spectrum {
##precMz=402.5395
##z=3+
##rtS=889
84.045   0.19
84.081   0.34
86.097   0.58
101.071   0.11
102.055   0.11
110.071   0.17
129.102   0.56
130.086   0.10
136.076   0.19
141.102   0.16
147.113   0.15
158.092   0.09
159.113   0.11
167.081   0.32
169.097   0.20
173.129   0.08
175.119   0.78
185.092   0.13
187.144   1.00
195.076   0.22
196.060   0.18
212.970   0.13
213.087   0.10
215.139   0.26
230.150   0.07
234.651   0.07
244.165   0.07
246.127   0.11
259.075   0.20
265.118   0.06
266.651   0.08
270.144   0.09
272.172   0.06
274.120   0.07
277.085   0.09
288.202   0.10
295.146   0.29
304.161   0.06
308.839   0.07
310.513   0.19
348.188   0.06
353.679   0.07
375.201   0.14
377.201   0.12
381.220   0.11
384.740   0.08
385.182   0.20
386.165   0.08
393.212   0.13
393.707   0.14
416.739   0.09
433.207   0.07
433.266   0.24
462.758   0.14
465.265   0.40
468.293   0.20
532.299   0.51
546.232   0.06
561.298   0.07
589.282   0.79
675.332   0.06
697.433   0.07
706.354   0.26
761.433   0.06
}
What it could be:
  EM[Oxidation]PATKPLM[Oxidation]R 99%
Calculated mass: 1204.5944 Da; Precursor error: +1.9 ppm; Share of listed intensity explained: 34%; Backbone bonds with an ion: 5 of 9; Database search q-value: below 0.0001; Protein's organism: Bos taurus; Measured neutral mass: 1204.597 Da; Residues whose order the peaks leave open: E1-M2, T5-K6, P7-M9
Fragment ions: 84.045 -> imm(E-H2O) | 84.081 -> imm(K-NH3) | 86.097 -> imm(L/I) | 102.055 -> a1 | 158.092 -> y1-NH3 | 175.119 -> y1 | 213.087 -> b2-CH4SO | 234.651 -> y4-CH4SO²⁺ | 259.075 -> b2-H2O | 266.651 -> y4²⁺ | 270.144 -> int. PAT | 277.085 -> b2 | 310.513 -> y8³⁺ | 381.220 -> y6²⁺ | 384.740 -> y7-CH4SO²⁺ | 416.739 -> y7²⁺ | 433.266 -> y8-CH4SO²⁺ | 465.265 -> y8²⁺ | 468.293 -> y4-CH4SO | 697.433 -> y6-CH4SO | 761.433 -> y6

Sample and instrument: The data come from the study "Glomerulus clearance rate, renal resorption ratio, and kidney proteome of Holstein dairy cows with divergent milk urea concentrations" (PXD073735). The analysed material came from Bos taurus. The sample: strain: German Holstein; material: kidney cortex and medulla; medium: total mixed ration, 15% crude protein. The digest was prepared with trypsin. Run on Q Exactive HF.